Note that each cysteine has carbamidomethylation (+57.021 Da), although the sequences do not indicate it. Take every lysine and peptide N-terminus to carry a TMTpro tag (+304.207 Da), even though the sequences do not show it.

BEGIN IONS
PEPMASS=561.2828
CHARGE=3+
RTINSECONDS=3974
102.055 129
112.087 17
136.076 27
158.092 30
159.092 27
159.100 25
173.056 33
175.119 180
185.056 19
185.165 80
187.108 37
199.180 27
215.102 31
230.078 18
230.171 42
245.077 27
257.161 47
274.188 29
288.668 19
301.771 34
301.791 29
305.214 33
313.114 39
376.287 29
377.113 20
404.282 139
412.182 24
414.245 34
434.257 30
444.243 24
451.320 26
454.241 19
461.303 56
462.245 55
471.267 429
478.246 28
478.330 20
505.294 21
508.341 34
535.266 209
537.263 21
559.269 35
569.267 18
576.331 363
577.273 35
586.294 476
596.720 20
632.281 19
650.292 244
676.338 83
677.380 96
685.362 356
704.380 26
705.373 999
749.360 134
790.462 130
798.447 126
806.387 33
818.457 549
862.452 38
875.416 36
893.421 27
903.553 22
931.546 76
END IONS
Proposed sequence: EAGDESIVDWTR, 90%
Modified residues: only the fixed ones; Formula: C66[13C]7H113N17[15N]2O26; Calculated monoisotopic mass: 1680.8280 Da; Mass error: -0.8 ppm; Intensity explained: 11%
Labelled peaks: 175.119 -> y1, 462.245 -> y3, 577.273 -> y4, 676.338 -> y5, 434.257 -> b1, 505.294 -> b2, 806.387 -> b5, 893.421 -> b6, 158.092 -> y1-NH3, 102.055 -> imm. E, 112.087 -> imm. R-NH3, 159.092 -> imm. W, 305.214 -> whole tag
Further peaks fit a co-eluting peptide: VGDELLVDGGM(ox)VR [z=3] - 274.188 -> y2, 461.303 -> b2, 478.246 -> y4, 535.266 -> y5, 576.331 -> b3, 650.292 -> y6, 705.373 -> b4, 749.360 -> y7, 818.457 -> b5, 931.546 -> b6

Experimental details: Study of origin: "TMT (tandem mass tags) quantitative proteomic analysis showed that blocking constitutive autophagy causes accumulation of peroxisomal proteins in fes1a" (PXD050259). Source organism: Arabidopsis thaliana. Conditions of this sample: material: seedlings; medium: MS solid medium. Digestion protease: trypsin. Instrument: Q Exactive HF (fragmentation by HCD).